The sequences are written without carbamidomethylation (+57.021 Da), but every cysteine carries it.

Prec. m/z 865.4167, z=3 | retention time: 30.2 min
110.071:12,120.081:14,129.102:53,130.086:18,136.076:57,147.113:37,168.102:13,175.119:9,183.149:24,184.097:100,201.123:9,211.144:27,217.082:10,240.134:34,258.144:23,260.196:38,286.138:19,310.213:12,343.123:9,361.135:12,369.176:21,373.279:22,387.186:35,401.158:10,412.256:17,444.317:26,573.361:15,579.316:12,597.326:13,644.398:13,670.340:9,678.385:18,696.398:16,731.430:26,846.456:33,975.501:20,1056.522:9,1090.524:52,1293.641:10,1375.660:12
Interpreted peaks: 147.11 = y1 +K, 260.20 = y2 +L, 373.28 = y3 +L, 444.32 = y4 +A, 573.36 = y5 +E, 644.40 = y6 +A, 731.43 = y7 +S, 846.46 = y8 +D, 975.50 = y9 +E, 1090.52 = y10 +D, 1375.66 = y12 +GK[Succinyl], 258.14 = b2 +EK, 387.19 = b3 +E, 597.33 = b5 +PI, 696.40 = b6 +V, 1056.52 = b10, 129.10 = y1-H2O, 130.09 = y1-NH3, 240.13 = b2-H2O, 369.18 = b3-H2O, 579.32 = b5-H2O, 678.39 = b6-H2O, 183.15 = int. PI-CO, 211.14 = int. PI, 217.08 = int. TD, 286.14 = int. GK[Succinyl], 310.21 = int. PIV, 361.14 = int. GSTD, 136.08 = imm Y
Possible identities:
* EKEPIVGSTDYGK[Succinyl]DEDSAEALLK, probability 0.99
Modified residues: succinylation on K13; Theoretical neutral mass: 2593.2283 Da; Cleavages seen: 16 of 22; Source protein: Spectrin alpha chain, non-erythrocytic 1 (Sptan1, P16546); Species: Mus musculus; Measured neutral mass: 2593.228 Da; Residues whose order the peaks leave open: E1-K2, P4-I5, G7-D10, G12-K13

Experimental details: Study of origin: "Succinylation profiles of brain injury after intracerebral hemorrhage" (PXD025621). Origin (species): Mus musculus. The sample: strain: C57BL/6; material: brain tissue; treatment: sham (saline injection); time: 3 days after surgery; extract: succinyllysine-enriched peptides. enzyme=trypsin. Instrument: Q Exactive HF; fragmentation: HCD.